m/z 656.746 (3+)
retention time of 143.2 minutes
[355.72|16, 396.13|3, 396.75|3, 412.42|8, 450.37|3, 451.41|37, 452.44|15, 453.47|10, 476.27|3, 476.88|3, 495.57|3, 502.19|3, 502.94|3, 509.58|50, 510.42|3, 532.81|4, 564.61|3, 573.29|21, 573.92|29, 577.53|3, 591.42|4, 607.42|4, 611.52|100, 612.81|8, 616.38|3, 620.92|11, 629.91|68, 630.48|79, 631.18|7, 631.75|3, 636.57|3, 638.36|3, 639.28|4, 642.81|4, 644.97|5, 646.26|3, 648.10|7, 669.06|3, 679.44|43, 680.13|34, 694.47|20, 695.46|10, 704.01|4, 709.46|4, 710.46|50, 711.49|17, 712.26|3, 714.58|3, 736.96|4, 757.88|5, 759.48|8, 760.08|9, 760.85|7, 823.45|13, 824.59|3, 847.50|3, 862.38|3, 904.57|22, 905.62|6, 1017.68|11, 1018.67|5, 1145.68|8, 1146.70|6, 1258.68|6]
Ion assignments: {"y1 +K[TMTpro]": 451.41, "y2 +C[Carbamidomethyl]": 611.52, "y3 +V": 710.46, "y3^2": 355.72, "y4 +I": 823.45, "y4^2": 412.42, "y5^2 +Q": 476.27, "y6^2 +L": 532.81, "b3 +[TMTpro]-LLY": 694.47, "b5 +PL": 904.57, "b6 +L": 1017.68, "b6^2": 509.58, "b7 +Q": 1145.68, "b7^2": 573.29, "b8^2 +I": 629.91, "b9^2 +V": 679.44, "b10^2 +C[Carbamidomethyl]": 759.48, "b8-18^2": 620.92, "y1 13C": 452.44, "b3 13C": 695.46, "y3 13C": 711.49, "y4 13C": 824.59, "b5 13C": 905.62, "b6 13C": 1018.67, "b7 13C": 1146.70}
Proposed peptide: [TMTpro]-LLYPLLQIVC[Carbamidomethyl]K[TMTpro] - 0.99
Elemental formula: C81[13C]14H160N16[15N]4O21S
Theoretical neutral mass: 1967.2139 Da
Intensity explained: 65%
Species: Mus musculus
Order not shown by the fragments: L1-Y3, P4-L5

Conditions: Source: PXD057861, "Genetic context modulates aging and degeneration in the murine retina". Sample: Mus musculus. Sample conditions: material: retina; mixed conditions: nine mouse strains at 4, 12 and 18 months, both sexes, plus pooled carrier channel. The digesting enzyme was trypsin. Fragment spectra were generated by CID and measured on Orbitrap Eclipse. Expect fragment mass errors of up to 0.5 m/z.